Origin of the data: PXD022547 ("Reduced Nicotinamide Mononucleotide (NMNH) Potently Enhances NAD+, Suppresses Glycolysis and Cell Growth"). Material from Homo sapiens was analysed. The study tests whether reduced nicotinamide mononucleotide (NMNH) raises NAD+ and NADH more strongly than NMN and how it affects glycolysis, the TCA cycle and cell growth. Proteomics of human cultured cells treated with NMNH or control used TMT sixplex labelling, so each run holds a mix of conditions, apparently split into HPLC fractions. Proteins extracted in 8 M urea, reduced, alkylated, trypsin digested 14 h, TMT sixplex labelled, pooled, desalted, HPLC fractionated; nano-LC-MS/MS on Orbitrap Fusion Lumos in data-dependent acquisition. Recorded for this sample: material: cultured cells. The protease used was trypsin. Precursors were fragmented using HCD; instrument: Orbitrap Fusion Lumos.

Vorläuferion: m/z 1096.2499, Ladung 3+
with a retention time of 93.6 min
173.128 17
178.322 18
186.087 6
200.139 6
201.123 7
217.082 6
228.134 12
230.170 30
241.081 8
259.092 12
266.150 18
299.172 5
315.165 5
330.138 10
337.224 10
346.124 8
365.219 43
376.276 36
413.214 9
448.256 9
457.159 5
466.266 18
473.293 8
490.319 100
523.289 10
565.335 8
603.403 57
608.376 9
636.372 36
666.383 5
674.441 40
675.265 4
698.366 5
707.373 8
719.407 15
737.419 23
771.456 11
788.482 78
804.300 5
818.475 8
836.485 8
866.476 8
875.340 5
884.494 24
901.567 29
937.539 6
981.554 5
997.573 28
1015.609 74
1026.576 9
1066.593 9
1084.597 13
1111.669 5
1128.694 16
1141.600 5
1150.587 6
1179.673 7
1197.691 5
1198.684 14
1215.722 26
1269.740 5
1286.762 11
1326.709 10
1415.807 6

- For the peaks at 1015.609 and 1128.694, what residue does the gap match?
  Gap 113.085: leucine or isoleucine (L/I), residue mass 113.084.

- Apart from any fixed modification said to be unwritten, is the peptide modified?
  Yes. What should be reported: a TMT 6/10/11-plex tag on K30.

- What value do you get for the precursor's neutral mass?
  3285.728 Da, the result of (m/z minus 1.00728) times 3.

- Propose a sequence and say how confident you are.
  TVPPAVTGITFLSGGQSEEEASINLNAINK[TMT6plex] (firm, 99%)

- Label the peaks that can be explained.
  376.276 = y1 | 490.319 = y2 | 603.403 = y3 | 674.441 = y4 | 788.482 = y5 | 901.567 = y6 | 1015.609 = y7 | 1128.694 = y8 | 1215.722 = y9 | 1286.762 = y10 | 1415.807 = y11 | 201.123 = b2 | 466.266 = b5 | 565.335 = b6 | 666.383 = b7 | 836.485 = b9 | 937.539 = b10 | 1084.597 = b11 | 1197.691 = b12 | 473.293 = y2-NH3 | 771.456 = y5-NH3 | 1111.669 = y8-NH3 | 1269.740 = y10-NH3 | 448.256 = b5-H2O | 818.475 = b9-H2O | 1066.593 = b11-H2O | 1179.673 = b12-H2O | 173.128 = a2 | 186.087 = internal GQ | 200.139 = internal IN-CO | 217.082 = internal SE | 228.134 = internal IN | 241.081 = internal EE-H2O | 259.092 = internal EE | 266.150 = internal PPA | 299.172 = internal LNA | 315.165 = internal SIN | 346.124 = internal SEE | 365.219 = internal VPPA | 413.214 = internal NLNA | 523.289 = internal PPAVTG | 230.170 = intact tag

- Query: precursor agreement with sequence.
  Calc. m/z 1096.2505, error -0.5 ppm.

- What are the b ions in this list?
  b2, b5, b6, b7, b9, b10, b11 and b12.

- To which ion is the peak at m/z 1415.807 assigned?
  The annotation at m/z 1415.807 is y11, which stands for the last 11 residues (EASINLNAINK), charge 1+.

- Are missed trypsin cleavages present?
  No missed cleavages.